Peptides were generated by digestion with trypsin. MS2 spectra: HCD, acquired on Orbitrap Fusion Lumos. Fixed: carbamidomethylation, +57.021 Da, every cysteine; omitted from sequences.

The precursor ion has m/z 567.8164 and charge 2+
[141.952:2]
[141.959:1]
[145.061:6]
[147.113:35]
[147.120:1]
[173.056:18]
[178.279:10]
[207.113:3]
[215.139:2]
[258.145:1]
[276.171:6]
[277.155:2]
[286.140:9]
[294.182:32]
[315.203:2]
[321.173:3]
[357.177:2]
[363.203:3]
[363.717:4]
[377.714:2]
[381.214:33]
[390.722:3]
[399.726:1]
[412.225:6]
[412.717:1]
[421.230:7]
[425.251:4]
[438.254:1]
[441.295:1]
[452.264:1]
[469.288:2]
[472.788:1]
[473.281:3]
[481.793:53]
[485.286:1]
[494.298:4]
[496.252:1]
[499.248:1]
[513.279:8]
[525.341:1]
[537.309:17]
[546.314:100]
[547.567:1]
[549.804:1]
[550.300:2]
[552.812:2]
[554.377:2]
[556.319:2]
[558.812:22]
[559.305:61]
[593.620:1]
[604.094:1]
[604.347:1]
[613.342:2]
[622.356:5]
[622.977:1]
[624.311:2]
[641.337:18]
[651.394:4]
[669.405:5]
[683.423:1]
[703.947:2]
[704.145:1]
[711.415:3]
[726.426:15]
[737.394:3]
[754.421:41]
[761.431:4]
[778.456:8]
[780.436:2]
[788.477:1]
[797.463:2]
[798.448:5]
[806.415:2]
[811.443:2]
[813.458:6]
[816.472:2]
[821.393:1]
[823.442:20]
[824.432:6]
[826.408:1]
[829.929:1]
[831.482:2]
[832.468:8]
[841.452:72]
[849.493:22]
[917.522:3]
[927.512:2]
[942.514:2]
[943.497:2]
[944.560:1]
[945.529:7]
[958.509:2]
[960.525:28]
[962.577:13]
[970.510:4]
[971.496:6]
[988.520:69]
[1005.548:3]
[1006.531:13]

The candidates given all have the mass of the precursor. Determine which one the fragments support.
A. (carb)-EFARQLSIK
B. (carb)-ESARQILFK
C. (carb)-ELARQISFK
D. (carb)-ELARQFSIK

Select C ((carb)-ELARQISFK).

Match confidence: good
Fragment matches: y1 147.113; y2 294.182; y3 381.214; y4 494.298; y5 622.356; y6 778.456; y7 849.493; y7^2 425.251; y8 962.577; y8^2 481.793; b1 173.056; b2 286.140; b3 357.177; b4 513.279; b5 641.337; b5^2 321.173; b6 754.421; b6^2 377.714; b7 841.452; b7^2 421.230; b8 988.520; y2-H2O 276.171; y2-NH3 277.155; y3-H2O 363.203; y5-H2O 604.347; y6-NH3 761.431; y7-H2O 831.482; y7-NH3 832.468; y8-H2O 944.560; y8-H2O^2 472.788; y8-NH3^2 473.281; b4-NH3 496.252; b5-NH3 624.311; b6-NH3 737.394; b7-H2O 823.442; b7-NH3 824.432; b7-H2O^2 412.225; b7-NH3^2 412.717; b8-H2O 970.510; b8-NH3 971.496; a1 145.061; a2 258.145; a4 485.286; a5 613.342; a6 726.426; a7 813.458; a8 960.525; p-H2O^2 558.812; p-NH3^2 559.305; int LARQ 469.288